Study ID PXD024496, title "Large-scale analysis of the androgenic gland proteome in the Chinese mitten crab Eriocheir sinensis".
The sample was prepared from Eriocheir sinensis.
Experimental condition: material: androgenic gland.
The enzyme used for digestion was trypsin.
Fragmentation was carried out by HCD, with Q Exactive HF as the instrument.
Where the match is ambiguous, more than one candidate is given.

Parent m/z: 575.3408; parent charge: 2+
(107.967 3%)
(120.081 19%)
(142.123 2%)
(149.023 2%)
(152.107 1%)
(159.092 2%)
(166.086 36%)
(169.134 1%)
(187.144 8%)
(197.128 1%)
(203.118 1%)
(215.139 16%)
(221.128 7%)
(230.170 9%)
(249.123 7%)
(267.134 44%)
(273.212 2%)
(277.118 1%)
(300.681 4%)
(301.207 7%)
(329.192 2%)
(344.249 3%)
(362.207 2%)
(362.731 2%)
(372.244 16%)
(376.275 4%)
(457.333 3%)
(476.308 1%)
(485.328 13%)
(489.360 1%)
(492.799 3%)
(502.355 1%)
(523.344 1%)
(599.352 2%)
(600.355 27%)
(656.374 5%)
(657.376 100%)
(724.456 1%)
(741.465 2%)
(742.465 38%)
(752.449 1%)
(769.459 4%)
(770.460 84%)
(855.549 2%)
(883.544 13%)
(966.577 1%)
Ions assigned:
m/z 120.08: imm F
m/z 166.09: y1
m/z 187.14: int(IT-CO)
m/z 197.13: int(IT-H2O)
m/z 215.14: int(IT)
m/z 230.17: tag ion
m/z 249.12: y2-H2O
m/z 267.13: y2
m/z 273.21: a1
m/z 301.21: b1
m/z 344.25: a2
m/z 362.21: y3-H2O
m/z 372.24: b2
m/z 457.33: a3
m/z 485.33: b3
m/z 600.36: b4
m/z 657.38: b5
m/z 742.47: a6
m/z 752.45: b6-H2O
m/z 770.46: b6
m/z 855.55: a7
m/z 883.54: b7
m/z 966.58: b8-H2O
Best hit: (tmt)-AAIDGIITF
Match confidence: 99%
Mods: a TMT 6/10/11-plex tag on the N-terminus
Formula: C51[13C]4H89N10[15N]O15
Monoisotopic mass: 1148.6644 Da
Bonds covered: 8 of 8
From protein: Triosephosphate isomerase (E2IQA7)
Residues: 20-28
Termini: one end was not made by the enzyme